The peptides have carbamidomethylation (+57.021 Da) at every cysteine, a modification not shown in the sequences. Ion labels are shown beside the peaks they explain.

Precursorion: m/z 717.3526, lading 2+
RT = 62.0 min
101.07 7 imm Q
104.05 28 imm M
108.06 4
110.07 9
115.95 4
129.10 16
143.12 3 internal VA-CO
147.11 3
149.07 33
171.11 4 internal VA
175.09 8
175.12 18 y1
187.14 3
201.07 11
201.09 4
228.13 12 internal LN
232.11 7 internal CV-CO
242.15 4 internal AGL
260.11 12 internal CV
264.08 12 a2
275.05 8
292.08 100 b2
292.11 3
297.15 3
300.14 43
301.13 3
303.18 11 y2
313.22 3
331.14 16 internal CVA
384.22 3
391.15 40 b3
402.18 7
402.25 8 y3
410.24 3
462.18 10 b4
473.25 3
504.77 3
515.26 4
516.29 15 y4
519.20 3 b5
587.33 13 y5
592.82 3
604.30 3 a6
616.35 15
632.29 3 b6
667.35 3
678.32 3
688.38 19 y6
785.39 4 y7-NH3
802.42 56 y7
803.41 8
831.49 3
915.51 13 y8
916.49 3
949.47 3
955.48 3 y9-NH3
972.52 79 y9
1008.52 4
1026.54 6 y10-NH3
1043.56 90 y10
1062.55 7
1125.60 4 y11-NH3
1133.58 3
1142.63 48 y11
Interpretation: MCVAGLNTANVQR
Confidence: secure, 99%
PTMs: only the fixed ones
Calculated mass: 1432.6915 Da
Intensity explained: 74%
Cleavages seen: 11 of 12
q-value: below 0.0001
Protein match: Aromatic-amino-acid aminotransferase (tyrB, P04693)
Protein positions: 376-388
Precursor neutral mass: 1432.691 Da

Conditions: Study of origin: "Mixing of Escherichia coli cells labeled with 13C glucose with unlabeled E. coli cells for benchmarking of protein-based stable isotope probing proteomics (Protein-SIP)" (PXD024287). Sample organism: Escherichia coli. Benchmark for protein-based stable isotope probing (Protein-SIP) algorithms. Escherichia coli was grown to near-complete labeling on M9 glucose in which 1% or 10% of the glucose was single-carbon (13C2) or fully labeled (13C1-6) 13C glucose, in triplicate cultures. Labeled cells were then mixed with unlabeled cells at fixed ratios (50% to 99% unlabeled) to test quantification of partial labeling. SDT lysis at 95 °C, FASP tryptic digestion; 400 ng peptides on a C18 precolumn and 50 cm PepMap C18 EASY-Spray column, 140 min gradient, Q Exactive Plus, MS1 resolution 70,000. Conditions of this sample: strain: K-12; material: cell pellet; medium: M9 minimal medium with glucose. Digestion enzyme: trypsin. Run on Q Exactive Plus, fragmented with HCD.